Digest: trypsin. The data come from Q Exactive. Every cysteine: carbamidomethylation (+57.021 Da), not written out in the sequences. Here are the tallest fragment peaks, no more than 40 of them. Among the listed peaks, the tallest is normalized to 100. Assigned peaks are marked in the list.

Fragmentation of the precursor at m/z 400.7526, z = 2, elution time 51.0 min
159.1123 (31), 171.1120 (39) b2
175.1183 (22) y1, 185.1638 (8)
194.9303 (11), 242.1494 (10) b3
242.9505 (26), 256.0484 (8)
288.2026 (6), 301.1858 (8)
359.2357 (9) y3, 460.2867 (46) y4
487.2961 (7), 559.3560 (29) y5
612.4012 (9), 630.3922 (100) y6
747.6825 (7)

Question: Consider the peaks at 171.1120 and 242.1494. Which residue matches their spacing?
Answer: Between the peaks lies a gap of 71.0374, matching alanine (A), for which the residue mass is 71.0371.

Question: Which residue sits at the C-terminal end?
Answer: Arginine, symbol R.

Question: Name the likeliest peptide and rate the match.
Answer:
  AVAVTLAR [99%]